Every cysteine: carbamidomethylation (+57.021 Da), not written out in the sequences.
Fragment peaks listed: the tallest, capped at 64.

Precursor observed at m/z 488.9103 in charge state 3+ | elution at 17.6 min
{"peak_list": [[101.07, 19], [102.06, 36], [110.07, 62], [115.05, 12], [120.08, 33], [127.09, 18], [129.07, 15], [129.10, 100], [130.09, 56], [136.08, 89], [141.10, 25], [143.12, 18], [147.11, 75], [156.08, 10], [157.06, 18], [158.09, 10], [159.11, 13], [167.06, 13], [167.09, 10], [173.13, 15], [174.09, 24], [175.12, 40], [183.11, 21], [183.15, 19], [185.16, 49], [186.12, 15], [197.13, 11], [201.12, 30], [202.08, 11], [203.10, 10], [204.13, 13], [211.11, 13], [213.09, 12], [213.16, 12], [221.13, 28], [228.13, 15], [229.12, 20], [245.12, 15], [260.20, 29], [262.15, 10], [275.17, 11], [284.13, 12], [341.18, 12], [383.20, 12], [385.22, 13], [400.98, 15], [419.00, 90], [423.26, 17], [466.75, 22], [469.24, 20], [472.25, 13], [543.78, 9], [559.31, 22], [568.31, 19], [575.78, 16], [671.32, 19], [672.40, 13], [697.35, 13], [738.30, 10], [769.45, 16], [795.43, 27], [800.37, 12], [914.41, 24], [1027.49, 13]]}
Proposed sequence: NSLM[Oxidation]AHGESVYLK
Conf.: confident
Modifications: oxidation on M4
Formula: C63H101N17O21S
Matched intensity: 40%
Bond coverage: 7 of 12
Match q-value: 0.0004
Precursor neutral mass: 1463.709 Da
Order not shown by the fragments: N1-S2, M4-A5, G7-V10
Peak labels: 147.11 -> y1, 260.20 -> y2, 423.26 -> y3, 795.43 -> y7, 466.75 -> y8²⁺, 575.78 -> y10²⁺, 202.08 -> b2, 129.10 -> y1-H2O, 130.09 -> y1-NH3, 543.78 -> y10-CH4SO²⁺, 469.24 -> b5-CH4SO, 174.09 -> a2, 102.06 -> imm(E), 110.07 -> imm(H), 136.08 -> imm(Y)

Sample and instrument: The sample was obtained from Methylomonas sp. Sample conditions: strain: DH-1; material: cells; medium: nitrate mineral salts medium with 20% methane. Digestion was done with trypsin. Instrument: Q Exactive Plus; fragmentation: HCD.